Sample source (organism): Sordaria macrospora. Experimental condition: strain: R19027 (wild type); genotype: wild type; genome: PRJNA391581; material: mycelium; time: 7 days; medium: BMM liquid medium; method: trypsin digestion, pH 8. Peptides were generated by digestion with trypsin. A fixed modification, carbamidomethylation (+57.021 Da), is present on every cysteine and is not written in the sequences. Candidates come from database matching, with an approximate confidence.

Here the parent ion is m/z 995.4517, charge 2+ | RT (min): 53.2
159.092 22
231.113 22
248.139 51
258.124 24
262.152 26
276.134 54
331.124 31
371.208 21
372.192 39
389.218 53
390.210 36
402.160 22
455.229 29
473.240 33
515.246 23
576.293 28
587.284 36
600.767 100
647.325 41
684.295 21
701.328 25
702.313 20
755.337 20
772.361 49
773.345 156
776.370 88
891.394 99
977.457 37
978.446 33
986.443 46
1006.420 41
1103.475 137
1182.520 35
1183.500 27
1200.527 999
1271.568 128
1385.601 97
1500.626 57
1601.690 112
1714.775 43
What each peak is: y2 (262.152), y3 (390.210), y4 (576.293), y5 (647.325), y6 (776.370), y7 (891.394), y8 (1006.420), y9 (1103.475), y10 (1200.527), y10 2+ (600.767), y11 (1271.568), y12 (1385.601), y13 (1500.626), y14 (1601.690), y15 (1714.775), b2 (276.134), b3 (389.218), y10-H2O (1182.520), y10-NH3 (1183.500), y12-H2O 2+ (684.295), b2-H2O (258.124), b3-H2O (371.208), b3-NH3 (372.192), b4-NH3 (473.240), b5-H2O (587.284), b6-H2O (701.328), b6-NH3 (702.313), b7-H2O (772.361), b7-NH3 (773.345), a2 (248.139), precursor-H2O 2+ (986.443), int TDN (331.124), int TDNA (402.160), imm W (159.092)
Assignment: QFLTDNAPPDDEAWQSR [very strong]
Mods: none; Calculated mass: 1988.8864 Da; Bonds covered: 14 of 16; Source protein: CNH domain-containing protein (SMACR_04462, A0A8S9A021); Taxon: Sordaria macrospora; Residues whose order the peaks leave open: Q1-F2, S16-R17